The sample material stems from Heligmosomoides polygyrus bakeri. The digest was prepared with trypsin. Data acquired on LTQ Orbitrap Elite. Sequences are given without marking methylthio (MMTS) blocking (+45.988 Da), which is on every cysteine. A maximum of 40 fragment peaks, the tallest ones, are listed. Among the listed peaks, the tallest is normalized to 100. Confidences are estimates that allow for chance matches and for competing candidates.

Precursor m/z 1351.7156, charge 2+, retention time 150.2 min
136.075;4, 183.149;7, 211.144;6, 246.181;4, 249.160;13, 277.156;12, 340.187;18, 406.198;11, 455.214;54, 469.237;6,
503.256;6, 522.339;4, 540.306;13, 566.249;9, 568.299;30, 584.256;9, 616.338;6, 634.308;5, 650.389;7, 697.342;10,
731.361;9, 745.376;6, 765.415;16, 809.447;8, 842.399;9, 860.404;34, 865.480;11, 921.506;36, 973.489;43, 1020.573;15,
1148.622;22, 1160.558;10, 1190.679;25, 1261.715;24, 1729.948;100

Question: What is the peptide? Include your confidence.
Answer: {"YIEPIEDIPSGNIAGLVGVDQYLVK": "99%"}

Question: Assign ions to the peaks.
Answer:
mz,ion
136.075,imm Y
183.149,int PI-CO
211.144,int PI
246.181,y(2)
249.160,a(2)
277.156,b(2)
340.187,int IEP
406.198,b(3)
455.214,int PIED
503.256,b(4)
568.299,int PIEDI
616.338,b(5)
650.389,y(5)
745.376,b(6)
765.415,y(6)
842.399,b(7)-H2O
860.404,b(7)
865.480,y(17)++
921.506,y(8)
973.489,b(8)
1020.573,y(9)
1190.679,y(11)
1261.715,y(12)
1729.948,y(17)